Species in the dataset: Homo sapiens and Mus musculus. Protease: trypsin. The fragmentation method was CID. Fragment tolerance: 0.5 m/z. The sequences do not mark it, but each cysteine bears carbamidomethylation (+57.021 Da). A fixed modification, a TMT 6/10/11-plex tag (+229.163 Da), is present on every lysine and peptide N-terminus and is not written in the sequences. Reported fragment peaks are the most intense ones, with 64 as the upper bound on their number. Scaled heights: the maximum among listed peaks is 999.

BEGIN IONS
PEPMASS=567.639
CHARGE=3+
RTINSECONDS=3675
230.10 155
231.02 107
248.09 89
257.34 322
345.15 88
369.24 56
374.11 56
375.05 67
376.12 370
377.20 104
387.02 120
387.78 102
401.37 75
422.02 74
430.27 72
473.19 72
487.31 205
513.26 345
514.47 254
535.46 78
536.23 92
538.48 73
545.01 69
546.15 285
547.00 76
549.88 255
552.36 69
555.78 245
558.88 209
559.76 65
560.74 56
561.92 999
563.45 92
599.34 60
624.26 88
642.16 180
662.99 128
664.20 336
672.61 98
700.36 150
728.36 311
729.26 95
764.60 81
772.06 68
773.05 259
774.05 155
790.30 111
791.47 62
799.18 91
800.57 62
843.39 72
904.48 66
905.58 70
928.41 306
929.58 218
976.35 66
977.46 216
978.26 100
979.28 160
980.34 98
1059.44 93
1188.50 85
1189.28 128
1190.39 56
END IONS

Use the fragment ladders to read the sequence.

The precursor ion (m/z 567.639, charge 3+) has a neutral mass of 1699.895 Da.

y fragments, read from the C-terminus, starting with one water and one proton (19.018):
y1 376.12: +357.10 = K(+229.16)
y2 513.26: +137.14 = H
y3 642.16: +128.90 = E
Subtracting the last y ion from MH+: 1058.74 = a gap, left open

We read the b series from the N-terminus, starting from a proton (1.007):
b ion 599.34: +598.33 = a gap, left open
b ion 728.36: +129.02 = E
b ion 799.18: +70.82 = A
b ion 928.41: +129.23 = E
b ion 1059.44: +131.03 = M
b ion 1188.50: +129.06 = E
What remains between the final b ion and the whole peptide (MH+, less water)? 494.39 = perhaps H + K(+229.16) (order unknown)

Together the steps give <gap 598.33>EAEMEHK, with each open stretch written as its mass.

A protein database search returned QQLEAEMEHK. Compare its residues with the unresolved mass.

Gap 598.33 -> [TMT6plex]-QQL (598.364)
Whole peptide: calculated 1699.897 Da, measured 1699.895.

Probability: 0.99
Assigned peaks:
* 561.92 = precursor-H2O(3+)
* 376.12 = y1
* 513.26 = y2
* 257.34 = y2(2+)
* 728.36 = b4
* 928.41 = b6
* 929.58 = b6 M+1
* 487.31 = y6(2+)
* 642.16 = y3
* 700.36 = a4
* 387.02 = y4(2+)
* 377.20 = y1 M+1
* 672.61 = y9(2+)
* 729.26 = b4 M+1
* 1059.44 = b7
* 799.18 = b5
* 624.26 = y3-H2O
* 1188.50 = b8
* 599.34 = b3